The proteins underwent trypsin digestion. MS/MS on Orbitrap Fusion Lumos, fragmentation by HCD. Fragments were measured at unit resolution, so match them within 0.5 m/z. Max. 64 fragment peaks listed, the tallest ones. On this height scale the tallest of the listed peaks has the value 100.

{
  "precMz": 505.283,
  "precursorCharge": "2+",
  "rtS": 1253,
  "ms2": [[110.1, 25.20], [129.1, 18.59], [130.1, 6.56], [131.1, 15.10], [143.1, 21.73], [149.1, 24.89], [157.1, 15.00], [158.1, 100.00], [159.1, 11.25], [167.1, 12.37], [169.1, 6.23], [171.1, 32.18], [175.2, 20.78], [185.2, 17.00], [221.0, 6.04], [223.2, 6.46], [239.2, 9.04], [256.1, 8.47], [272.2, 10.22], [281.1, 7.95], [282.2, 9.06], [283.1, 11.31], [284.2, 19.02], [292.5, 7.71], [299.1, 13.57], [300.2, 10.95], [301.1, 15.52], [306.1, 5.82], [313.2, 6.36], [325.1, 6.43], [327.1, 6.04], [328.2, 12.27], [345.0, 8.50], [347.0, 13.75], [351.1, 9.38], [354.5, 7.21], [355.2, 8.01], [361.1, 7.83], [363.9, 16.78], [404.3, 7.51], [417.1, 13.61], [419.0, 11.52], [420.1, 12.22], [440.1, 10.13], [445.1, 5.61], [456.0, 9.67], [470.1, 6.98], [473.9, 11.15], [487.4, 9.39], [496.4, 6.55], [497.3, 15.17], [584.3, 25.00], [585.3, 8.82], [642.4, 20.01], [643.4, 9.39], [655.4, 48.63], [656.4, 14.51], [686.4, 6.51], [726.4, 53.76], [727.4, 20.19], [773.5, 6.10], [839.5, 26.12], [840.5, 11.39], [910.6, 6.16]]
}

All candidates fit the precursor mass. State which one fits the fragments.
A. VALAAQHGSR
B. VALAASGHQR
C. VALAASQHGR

Option B.

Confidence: 99%
Fragment ions:
ion	m/z
y1-NH3	158.1
y7	726.4
y6	655.4
b2	171.1
y8	839.5
imm. H	110.1
y5	584.3
a2	143.1
y1	175.2
y7+i	727.4
b3	284.2
y7^2	363.9
y4	497.3
y1-H2O	157.1
y6+i	656.4
y6^2	328.2
y8+i	840.5
y3	440.1
y9^2	456.0
y5+i	585.3
a3	256.1
b4	355.2
y9	910.6
a4	327.1